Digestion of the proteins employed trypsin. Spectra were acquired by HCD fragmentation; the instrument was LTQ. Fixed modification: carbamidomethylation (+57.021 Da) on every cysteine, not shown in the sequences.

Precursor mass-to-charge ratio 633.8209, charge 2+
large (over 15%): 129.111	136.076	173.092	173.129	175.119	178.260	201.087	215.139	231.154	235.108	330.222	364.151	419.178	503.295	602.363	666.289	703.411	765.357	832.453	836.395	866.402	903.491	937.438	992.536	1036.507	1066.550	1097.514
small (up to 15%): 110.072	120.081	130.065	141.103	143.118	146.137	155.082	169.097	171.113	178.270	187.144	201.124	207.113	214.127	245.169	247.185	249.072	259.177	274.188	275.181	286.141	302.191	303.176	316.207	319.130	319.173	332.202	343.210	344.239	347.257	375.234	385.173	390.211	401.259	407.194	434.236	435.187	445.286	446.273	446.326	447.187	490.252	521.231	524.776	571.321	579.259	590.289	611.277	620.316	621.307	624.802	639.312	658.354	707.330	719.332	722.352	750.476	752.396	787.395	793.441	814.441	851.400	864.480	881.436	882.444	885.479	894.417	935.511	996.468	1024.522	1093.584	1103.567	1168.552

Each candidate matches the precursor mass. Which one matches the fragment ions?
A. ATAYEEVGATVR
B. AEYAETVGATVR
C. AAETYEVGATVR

Best fit: B
How many b and y ions does each candidate match? 8 for A, 13 for B and 6 for C.

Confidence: 99%
Labelled peaks: y1 = 175.119 | y2 = 274.188 | y3 = 375.234 | y4 = 446.273 | y5 = 503.295 | y6 = 602.363 | y7 = 703.411 | y8 = 832.453 | y9 = 903.491 | y10 = 1066.550 | b2 = 201.087 | b3 = 364.151 | b4 = 435.187 | y8-H2O = 814.441 | y9-H2O = 885.479 | y10-H2O++ = 524.776 | a2 = 173.092 | a4 = 407.194 | immonium Y = 136.076